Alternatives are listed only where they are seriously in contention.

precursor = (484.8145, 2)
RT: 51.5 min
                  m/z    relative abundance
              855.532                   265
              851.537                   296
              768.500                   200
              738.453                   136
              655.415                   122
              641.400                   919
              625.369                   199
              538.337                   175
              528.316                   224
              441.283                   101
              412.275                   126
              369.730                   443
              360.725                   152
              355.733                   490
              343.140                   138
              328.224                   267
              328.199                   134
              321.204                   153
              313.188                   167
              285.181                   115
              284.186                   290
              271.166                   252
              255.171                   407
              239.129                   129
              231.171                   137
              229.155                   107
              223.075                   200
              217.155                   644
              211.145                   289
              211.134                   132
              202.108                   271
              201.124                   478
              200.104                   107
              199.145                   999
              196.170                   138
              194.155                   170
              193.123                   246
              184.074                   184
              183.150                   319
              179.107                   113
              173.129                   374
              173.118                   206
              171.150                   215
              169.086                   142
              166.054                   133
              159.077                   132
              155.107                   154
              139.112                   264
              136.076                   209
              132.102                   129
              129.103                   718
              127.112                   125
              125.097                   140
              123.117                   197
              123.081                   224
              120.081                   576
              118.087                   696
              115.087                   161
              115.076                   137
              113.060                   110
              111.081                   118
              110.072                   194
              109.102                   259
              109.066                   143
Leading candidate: ISLKQAPLV 99%
Precursor error: +8.1 ppm
Share of listed intensity explained: 30%
Cleavages seen: 6 of 8
Protein's organism: Mus musculus
Identified fragments:
mz,ion
641.40,b6
118.09,y1
201.12,b2
369.73,b7++
173.13,a2
851.54,b8
328.22,y3
855.53,y8
768.50,y7
321.20,b6++
360.73,b7-H2O++
231.17,y2
738.45,b7
328.20,int KQA
655.42,y6
441.28,int LKQA

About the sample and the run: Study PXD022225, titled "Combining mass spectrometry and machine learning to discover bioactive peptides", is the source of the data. The sample material stems from Mus musculus. The sample: material: brain; strain: C57BL/KS; genotype: Lepr db/+; health: lean control; time: age 15 weeks. Digestion protocol: none (no protease). Tandem mass spectra were obtained by HCD.